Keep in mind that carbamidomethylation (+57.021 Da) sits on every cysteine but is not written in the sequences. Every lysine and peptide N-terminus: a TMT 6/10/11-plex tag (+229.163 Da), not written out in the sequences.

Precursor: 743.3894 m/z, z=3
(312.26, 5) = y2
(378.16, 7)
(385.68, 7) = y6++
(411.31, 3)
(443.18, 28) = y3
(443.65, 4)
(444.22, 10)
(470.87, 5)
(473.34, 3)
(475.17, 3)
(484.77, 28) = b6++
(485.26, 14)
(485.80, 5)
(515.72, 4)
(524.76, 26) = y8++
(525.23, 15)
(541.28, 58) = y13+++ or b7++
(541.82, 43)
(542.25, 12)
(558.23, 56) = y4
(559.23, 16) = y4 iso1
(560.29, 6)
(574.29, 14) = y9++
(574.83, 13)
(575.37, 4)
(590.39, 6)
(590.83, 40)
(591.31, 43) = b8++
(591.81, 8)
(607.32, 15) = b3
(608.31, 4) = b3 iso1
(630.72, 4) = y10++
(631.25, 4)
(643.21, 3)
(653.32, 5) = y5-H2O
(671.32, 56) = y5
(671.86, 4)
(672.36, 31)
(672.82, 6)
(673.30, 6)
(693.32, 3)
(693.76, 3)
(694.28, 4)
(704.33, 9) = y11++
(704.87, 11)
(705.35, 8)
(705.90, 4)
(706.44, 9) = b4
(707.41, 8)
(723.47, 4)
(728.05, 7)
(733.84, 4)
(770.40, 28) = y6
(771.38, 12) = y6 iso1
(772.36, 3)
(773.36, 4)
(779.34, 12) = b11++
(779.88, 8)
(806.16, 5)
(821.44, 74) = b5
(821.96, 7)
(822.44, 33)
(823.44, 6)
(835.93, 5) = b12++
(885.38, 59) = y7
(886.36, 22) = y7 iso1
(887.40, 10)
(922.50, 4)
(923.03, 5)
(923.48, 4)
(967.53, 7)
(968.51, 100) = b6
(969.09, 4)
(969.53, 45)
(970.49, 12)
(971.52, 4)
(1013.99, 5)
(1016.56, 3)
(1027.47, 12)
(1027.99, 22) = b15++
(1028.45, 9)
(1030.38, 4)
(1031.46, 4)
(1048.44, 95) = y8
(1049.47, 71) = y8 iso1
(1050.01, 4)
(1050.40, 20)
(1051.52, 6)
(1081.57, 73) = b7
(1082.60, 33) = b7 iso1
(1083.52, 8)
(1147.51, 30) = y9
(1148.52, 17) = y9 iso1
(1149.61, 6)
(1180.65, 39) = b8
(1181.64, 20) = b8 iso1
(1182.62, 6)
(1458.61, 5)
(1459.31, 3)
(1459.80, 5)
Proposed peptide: LTYVDFLVYDVLDMHR
Confidence: 99%
Other possibilities: n/a
Formula: C101[13C]4H159N22[15N]O28S
Calculated mass: 2227.1550 Da
Mass error: -3.9 ppm
Observed mass: 2227.146 Da
Stretches of unproven order: L1-Y3

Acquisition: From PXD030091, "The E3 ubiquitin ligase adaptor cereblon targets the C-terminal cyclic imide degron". The study's record names Homo sapiens and Bos taurus. Sample details: material: eye lens; extract: tryptic peptides, high-pH reversed-phase fraction; fraction: 4. The proteins underwent trypsin digestion. The measurements used Orbitrap Fusion Lumos as the mass spectrometer and CID for fragmentation. Fragment tolerance: 0.5 m/z.